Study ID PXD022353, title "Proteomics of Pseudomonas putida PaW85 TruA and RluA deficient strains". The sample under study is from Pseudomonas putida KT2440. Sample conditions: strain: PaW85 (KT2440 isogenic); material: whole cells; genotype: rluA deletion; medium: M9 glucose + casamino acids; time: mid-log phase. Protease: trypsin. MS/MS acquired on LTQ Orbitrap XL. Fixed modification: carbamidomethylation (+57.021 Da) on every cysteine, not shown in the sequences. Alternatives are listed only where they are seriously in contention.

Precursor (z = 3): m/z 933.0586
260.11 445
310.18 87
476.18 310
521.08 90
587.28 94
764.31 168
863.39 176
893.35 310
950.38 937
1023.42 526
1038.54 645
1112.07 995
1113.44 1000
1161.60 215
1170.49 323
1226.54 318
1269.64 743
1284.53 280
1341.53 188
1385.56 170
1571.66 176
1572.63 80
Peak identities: 310.18: y2 +YK, 587.28: y4 +NY, 863.39: y6 +FE, 1023.42: y7 +C, 1170.49: y8 +F, 1284.53: y9 +N, 1385.56: y10 +T, 1571.66: y12 +DA, 764.31: b7, 893.35: b8 +E, 950.38: b9 +G, 1113.44: b10 +Y, 1226.54: b11 +I, 1341.53: b12 +D
Assignment: RFDCGGAEGYIDATNFCFENYYK 0.99
Error: -1.6 ppm | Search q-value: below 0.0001 | Neutral mass: 2796.154 Da | Order not shown by the fragments: R1-A7, F18-E19, N20-Y21, Y22-K23